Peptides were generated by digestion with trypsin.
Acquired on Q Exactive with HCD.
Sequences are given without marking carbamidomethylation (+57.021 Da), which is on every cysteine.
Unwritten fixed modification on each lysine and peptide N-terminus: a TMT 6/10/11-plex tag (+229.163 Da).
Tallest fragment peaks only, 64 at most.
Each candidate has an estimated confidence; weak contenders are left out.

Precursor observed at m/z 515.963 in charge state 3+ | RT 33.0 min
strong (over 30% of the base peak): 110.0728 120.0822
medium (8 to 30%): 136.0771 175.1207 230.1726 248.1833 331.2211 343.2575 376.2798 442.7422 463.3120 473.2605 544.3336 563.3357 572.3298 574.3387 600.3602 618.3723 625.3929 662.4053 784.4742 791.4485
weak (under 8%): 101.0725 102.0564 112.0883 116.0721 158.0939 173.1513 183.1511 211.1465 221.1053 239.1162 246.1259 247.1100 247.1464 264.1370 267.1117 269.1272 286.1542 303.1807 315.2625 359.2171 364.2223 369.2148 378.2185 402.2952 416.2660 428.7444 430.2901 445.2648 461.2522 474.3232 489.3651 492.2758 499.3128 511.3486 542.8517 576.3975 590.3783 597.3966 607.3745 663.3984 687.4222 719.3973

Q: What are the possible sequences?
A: TVSTHEVFLQR
Probability: 99%

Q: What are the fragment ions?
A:
imm(H)	110.0728
imm(F)	120.0822
intact tag	230.1726
y1	175.1207
b4	618.3723
y5	662.4053
y6	791.4485
b4-H2O	600.3602
b6^2+	442.7422
y4	563.3357
b1	331.2211
b2	430.2901
imm(Q)	101.0725
y2-NH3	286.1542
a4	590.3783
b5^2+	378.2185
y1-NH3	158.0939
imm(E)	102.0564
b3-H2O	499.3128
y3	416.2660
y2	303.1807
int(TH-H2O)	221.1053
imm(R-NH3)	112.0883
int(HE)	267.1117
a2	402.2952
b5-H2O^2+	369.2148
int(TH)	239.1162
b7^2+	492.2758
int(VF)	247.1464
Probably mixed in: LPANHPLLTGQR, 3+, precursor 515.98. Ions: y4 461.2522, b3 511.3486, y5 574.3387, b4 625.3929, y6 687.4222, y7 784.4742